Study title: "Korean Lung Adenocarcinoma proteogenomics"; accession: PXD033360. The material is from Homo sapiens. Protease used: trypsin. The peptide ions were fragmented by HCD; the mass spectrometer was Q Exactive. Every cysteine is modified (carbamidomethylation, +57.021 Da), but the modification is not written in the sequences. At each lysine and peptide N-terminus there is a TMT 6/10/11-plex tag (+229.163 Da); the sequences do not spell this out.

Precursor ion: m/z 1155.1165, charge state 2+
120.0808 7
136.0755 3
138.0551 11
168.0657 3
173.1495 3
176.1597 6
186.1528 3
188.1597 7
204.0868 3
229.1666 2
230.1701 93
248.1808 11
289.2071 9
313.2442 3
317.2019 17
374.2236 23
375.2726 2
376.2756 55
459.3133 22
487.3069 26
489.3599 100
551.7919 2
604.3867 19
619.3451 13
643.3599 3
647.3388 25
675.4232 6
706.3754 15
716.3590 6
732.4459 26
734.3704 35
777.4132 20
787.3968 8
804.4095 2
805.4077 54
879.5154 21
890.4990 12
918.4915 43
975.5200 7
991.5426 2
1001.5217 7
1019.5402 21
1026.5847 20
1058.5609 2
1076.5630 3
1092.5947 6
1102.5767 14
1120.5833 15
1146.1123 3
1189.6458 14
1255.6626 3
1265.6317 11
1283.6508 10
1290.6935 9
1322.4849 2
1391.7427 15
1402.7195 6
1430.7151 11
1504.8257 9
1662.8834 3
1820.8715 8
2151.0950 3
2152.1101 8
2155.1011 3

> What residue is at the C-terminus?
K, lysine.

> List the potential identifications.
1. SGLCSALTTYFFGADLK (very high)

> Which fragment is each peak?
376.2756 y1 +K, 489.3599 y2 +L, 604.3867 y3 +D, 675.4232 y4 +A, 732.4459 y5 +G, 879.5154 y6 +F, 1026.5847 y7 +F, 1189.6458 y8 +Y, 1290.6935 y9 +T, 1391.7427 y10 +T, 1504.8257 y11 +L, 1662.8834 y13 +SA, 317.2019 b1 +S, 374.2236 b2 +G, 487.3069 b3 +L, 647.3388 b4 +C, 734.3704 b5 +S, 805.4077 b6 +A, 918.4915 b7 +L, 1019.5402 b8 +T, 1120.5833 b9 +T, 1283.6508 b10 +Y, 1430.7151 b11 +F, 1820.8715 b15, 716.3590 b5-H2O, 787.3968 b6-H2O, 1001.5217 b8-H2O, 1102.5767 b9-H2O, 1265.6317 b10-H2O, 289.2071 a1, 459.3133 a3, 619.3451 a4, 706.3754 a5, 777.4132 a6, 890.4990 a7, 991.5426 a8, 1092.5947 a9, 1255.6626 a10, 1402.7195 a11, 1146.1123 prec-H2O++, 120.0808 immonium F, 136.0755 immonium Y, 230.1701 intact tag

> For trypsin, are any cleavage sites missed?
Missed cleavages: none.

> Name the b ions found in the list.
b1, b2, b3, b4, b5, b6, b7, b8, b9, b10, b11 and b15.